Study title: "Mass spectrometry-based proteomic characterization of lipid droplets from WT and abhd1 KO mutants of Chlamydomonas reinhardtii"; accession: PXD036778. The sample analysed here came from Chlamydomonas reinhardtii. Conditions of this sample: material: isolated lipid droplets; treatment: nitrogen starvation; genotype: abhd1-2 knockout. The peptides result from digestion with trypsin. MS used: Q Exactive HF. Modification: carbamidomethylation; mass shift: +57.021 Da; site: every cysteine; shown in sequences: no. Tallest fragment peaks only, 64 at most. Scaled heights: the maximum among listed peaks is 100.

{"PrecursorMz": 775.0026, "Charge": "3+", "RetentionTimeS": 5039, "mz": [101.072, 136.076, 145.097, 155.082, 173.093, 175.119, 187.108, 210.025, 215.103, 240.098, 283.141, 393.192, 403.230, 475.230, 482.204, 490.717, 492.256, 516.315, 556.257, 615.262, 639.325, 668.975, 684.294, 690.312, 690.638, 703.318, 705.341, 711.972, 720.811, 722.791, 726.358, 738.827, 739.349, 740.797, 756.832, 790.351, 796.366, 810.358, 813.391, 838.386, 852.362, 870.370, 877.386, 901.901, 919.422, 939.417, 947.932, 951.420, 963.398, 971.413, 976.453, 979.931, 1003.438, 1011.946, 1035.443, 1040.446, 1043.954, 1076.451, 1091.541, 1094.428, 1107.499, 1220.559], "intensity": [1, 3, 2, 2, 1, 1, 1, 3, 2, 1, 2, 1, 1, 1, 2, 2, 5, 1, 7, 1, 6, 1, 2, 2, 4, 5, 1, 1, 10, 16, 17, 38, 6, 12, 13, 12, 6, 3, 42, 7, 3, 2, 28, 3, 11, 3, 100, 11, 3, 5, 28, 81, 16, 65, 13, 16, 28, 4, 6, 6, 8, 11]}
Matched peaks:
y1: 175.119
y3: 393.192
y4: 556.257
y5: 703.318
y6: 790.351
y7: 877.386
y8: 1040.446
y14++: 901.901
y16++: 1011.946
b2: 173.093
y4-CH4SO: 492.256
y5-CH4SO: 639.325
y6-CH4SO: 726.358
y7-CH4SO: 813.391
y8-CH4SO: 976.453
y16-CH4SO++: 979.931
b2-H2O: 155.082
b3-H2O: 283.141
a2: 145.097
imm Q: 101.072
imm Y: 136.076
Best hit: ATQGYMDRVNM(+15.99)YSSFYM(+15.99)AR
Confidence: toss-up
Alternative assignments: ATQGYM(+15.99)DRVNMYSSFYM(+15.99)AR - long shot
The fragments leave the site open.
From protein: Betaine lipid synthase (BTA1, Q6DN05)
Location: 640-658
Neutral mass: 2321.986 Da